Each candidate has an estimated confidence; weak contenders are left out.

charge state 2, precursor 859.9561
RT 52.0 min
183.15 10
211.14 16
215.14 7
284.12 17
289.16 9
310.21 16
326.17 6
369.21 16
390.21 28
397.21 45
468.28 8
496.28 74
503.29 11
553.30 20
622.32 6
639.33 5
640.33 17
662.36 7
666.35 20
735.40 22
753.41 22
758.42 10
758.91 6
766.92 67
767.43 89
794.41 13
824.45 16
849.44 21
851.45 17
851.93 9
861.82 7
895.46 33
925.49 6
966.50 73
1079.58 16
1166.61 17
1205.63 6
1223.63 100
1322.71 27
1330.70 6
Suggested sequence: ADPLVGSIATQYLTNR
Probability correct: 0.99
Formula: C75H123N21O25
Monoisotopic mass: 1717.8999 Da
Precursor error: -1.3 ppm
Intensity explained: 92%
Bonds covered: 13 of 15
From protein: Ubiquitin-conjugating enzyme E2 E3 (UBE2E3, Q969T4)
Protein positions: 176-191
Protein's organism: Homo sapiens
Identified fragments:
- y11, 1223.63
- y14++ 13C, 767.43
- b5, 496.28
- y8, 966.50
- y14++, 766.92
- b4, 397.21
- y7, 895.46
- y3, 390.21
- y12, 1322.71
- b8-H2O, 735.40
- b8, 753.41
- y5, 666.35
- b6, 553.30
- b7, 640.33
- b3, 284.12
- precursor-NH3++, 851.45
- y10, 1166.61
- y9, 1079.58
- internal-PL, 211.14
- internal-PLV, 310.21
- a4, 369.21
- b9, 824.45
- y6, 794.41
- y4, 503.29
- internal-PL-CO, 183.15
- y2, 289.16
- a5, 468.28
- internal-LT, 215.14
- y11-H2O, 1205.63
- b7-H2O, 622.32
- b10, 925.49
- internal-DPL, 326.17

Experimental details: The sample under study is from Homo sapiens. For these spectra the fragmentation method was HCD.